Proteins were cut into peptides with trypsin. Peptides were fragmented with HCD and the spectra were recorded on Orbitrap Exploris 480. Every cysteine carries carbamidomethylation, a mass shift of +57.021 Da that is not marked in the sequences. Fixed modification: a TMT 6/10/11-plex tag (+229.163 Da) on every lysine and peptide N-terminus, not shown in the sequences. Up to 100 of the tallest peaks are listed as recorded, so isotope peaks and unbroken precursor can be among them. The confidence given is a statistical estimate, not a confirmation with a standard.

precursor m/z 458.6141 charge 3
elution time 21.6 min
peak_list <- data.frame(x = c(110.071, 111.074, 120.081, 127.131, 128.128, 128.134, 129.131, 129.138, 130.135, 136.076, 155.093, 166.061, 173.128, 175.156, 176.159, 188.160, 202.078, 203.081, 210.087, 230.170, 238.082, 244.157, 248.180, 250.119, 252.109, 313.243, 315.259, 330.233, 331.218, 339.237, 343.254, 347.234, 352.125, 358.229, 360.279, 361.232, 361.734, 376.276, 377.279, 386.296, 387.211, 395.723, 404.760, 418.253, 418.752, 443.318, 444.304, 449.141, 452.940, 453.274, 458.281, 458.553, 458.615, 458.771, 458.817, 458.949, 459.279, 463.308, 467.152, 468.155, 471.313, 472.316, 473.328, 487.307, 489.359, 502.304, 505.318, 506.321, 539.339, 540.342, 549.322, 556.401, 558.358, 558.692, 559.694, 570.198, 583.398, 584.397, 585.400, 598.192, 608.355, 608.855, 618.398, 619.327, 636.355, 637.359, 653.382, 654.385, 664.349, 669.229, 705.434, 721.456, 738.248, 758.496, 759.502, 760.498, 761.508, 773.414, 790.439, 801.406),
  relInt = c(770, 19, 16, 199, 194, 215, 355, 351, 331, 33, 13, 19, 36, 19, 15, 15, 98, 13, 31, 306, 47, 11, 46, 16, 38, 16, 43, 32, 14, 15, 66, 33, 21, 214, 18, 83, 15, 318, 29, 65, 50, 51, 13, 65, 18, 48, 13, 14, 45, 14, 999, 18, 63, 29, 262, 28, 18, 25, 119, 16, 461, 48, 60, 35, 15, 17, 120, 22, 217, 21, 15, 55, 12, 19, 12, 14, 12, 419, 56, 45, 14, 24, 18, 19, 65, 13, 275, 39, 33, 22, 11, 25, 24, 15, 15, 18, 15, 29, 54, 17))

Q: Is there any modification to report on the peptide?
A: The answer is no.

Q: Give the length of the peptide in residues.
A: Peptide length = 7 residues.

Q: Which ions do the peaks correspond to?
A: 376.276 is y1 +K, 539.339 is y2 +Y, 653.382 is y3 +N, 790.439 is y4 +H, 395.723 is y4^2+, 358.229 is b1 +Q, 471.313 is b2 +L, 584.397 is b3 +I, 721.456 is b4 +H, 361.232 is b4^2+, 418.253 is b5^2+ +N, 636.355 is y3-17, 773.414 is y4-17, 387.211 is y4-17^2+, 330.233 is a1, 443.318 is a2, 556.401 is a3, 452.940 is p-17^3+, 458.615 is p^3+, 252.109 is int. HN, 110.071 is immonium H, 136.076 is immonium Y, 230.170 is cleaved tag, 127.131 is tag reporter, 128.128 is tag reporter, 128.134 is tag reporter, 129.131 is tag reporter, 129.138 is tag reporter, 130.135 is tag reporter, 111.074 is immonium H isotope, 361.734 is b4^2+ isotope, 377.279 is y1 isotope, 418.752 is b5^2+ isotope, 453.274 is p-17^3+ isotope, 458.949 is p^3+ isotope, 459.279 is p^3+ 2nd isotope, 472.316 is b2 isotope, 540.342 is y2 isotope, 585.400 is b3 isotope, 637.359 is y3-17 isotope, 654.385 is y3 isotope

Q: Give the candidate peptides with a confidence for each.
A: QLIHNYK (confidence 0.99)

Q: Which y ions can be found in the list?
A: y1, y2, y3 and y4.